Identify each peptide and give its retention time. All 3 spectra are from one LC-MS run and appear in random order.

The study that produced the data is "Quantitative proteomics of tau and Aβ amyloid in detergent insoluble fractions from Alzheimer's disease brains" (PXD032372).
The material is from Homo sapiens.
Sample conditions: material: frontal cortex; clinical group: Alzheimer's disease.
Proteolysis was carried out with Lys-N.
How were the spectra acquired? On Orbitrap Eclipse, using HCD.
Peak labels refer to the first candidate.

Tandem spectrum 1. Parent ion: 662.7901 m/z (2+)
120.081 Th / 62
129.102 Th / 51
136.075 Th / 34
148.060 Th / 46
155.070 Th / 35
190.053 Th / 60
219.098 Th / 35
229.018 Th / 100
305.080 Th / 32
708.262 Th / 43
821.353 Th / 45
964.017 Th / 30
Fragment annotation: {"120.08": "imm F", "148.06": "y1", "190.05": "b1", "219.10": "y2", "305.08": "b2", "708.26": "b5", "821.35": "b6"}
Possible peptides:
1) [Acetyl]-M[Oxidation]DFQQLADVAE, probability 0.99
Elution time: 108.3 minutes

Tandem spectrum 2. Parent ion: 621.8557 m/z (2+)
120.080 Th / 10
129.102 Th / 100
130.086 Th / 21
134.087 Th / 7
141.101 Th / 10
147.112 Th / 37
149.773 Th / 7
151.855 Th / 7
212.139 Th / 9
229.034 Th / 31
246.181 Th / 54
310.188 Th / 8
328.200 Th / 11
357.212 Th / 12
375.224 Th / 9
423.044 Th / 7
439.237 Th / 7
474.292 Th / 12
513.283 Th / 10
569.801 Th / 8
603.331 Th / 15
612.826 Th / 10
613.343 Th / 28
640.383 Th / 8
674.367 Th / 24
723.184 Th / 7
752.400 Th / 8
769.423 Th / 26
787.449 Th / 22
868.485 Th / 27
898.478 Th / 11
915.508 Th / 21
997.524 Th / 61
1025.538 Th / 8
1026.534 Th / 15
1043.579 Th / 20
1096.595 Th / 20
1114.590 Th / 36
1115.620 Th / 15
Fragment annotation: {"129.10": "y1-H2O", "130.09": "y1-NH3", "147.11": "y1", "246.18": "y2", "310.19": "b3-H2O", "328.20": "b3", "357.21": "y3-H2O", "375.22": "y3", "439.24": "b4-NH3", "474.29": "y4", "513.28": "y9-H2O++", "603.33": "y5", "613.34": "precursor-NH3++", "640.38": "b6", "674.37": "y6", "752.40": "b7-NH3", "769.42": "b7", "787.45": "y7", "868.49": "b8", "898.48": "y8-NH3", "915.51": "y8", "997.52": "b9", "1026.53": "y9-NH3", "1043.58": "y9", "1096.60": "b10", "1114.59": "y10"}
Possible peptides:
1) KAQQLAEVEVK, probability 0.99
Elution time: 29.8 minutes

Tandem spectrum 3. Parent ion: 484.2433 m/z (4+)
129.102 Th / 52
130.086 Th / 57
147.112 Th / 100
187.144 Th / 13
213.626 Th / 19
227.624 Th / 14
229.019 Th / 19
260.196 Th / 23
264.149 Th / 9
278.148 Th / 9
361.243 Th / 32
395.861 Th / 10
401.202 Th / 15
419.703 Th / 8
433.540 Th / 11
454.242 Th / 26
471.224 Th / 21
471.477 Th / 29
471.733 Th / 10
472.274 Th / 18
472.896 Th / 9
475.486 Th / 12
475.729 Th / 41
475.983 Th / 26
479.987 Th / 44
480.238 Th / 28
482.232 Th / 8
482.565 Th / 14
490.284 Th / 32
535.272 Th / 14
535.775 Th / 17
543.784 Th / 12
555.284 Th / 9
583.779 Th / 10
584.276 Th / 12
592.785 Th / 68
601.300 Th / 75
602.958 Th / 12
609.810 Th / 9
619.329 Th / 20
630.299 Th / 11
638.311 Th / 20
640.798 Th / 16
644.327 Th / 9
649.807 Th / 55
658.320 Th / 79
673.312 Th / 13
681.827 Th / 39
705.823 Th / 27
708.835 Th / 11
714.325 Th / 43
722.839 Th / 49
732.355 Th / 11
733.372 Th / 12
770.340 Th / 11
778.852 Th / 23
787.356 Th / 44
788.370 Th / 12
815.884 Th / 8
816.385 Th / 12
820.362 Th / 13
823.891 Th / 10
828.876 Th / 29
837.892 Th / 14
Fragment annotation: {"129.10": "y1-H2O", "130.09": "y1-NH3", "147.11": "y1", "227.62": "b4-NH3++", "260.20": "y2", "278.15": "b5-NH3++", "361.24": "y3", "401.20": "b11+++", "454.24": "b4-NH3", "472.27": "y4-H2O", "479.99": "precursor-NH3++++", "480.24": "precursor-NH3++++ isotope", "482.23": "b13+++", "482.57": "b13+++ isotope", "490.28": "y4", "535.27": "b10-NH3++", "535.78": "b10-NH3++ isotope", "543.78": "b10++", "555.28": "b5-NH3", "592.79": "b11-NH3++", "601.30": "b11++", "619.33": "y5", "638.31": "y11++", "649.81": "b12-NH3++", "658.32": "b12++", "673.31": "y12-NH3++", "681.83": "y12++", "714.33": "b13-NH3++", "722.84": "b13++", "732.36": "y13++", "733.37": "y6", "778.85": "b14-NH3++", "787.36": "b14++", "788.37": "y14-NH3++", "816.39": "y15-H2O++", "828.88": "b15-H2O++", "837.89": "b15++"}
Possible peptides:
1) KRGETSGRVDDNEETIK, probability 0.99
Elution time: 18.8 minutes